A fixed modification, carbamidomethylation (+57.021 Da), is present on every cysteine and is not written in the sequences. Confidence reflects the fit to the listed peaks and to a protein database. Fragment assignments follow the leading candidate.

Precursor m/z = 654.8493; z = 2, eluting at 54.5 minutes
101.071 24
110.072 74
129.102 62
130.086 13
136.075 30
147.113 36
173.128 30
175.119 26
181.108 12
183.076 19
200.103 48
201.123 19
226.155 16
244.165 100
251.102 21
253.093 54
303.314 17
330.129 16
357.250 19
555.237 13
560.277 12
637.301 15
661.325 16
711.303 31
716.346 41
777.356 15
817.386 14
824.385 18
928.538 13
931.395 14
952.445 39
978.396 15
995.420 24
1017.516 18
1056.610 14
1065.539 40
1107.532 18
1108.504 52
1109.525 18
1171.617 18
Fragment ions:
147.113: y1
244.165: y2
357.250: y3
928.538: y9
1056.610: y10
1171.617: y11
253.093: b2
711.303: b7
824.385: b8
952.445: b9
1065.539: b10
129.102: y1-H2O
130.086: y1-NH3
226.155: y2-H2O
101.071: Imm-Q
110.072: Imm-H
ID: HDQTTGALQLPK
Assignment confidence: 0.99
Modified residues: none
Chemical formula: C56H93N17O19
Theoretical neutral mass: 1307.6834 Da
Cleavages seen: 8 of 11
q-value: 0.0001
Residues the ladder does not order: T4-A7

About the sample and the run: Proteolysis: trypsin. MS2 fragmentation method: HCD.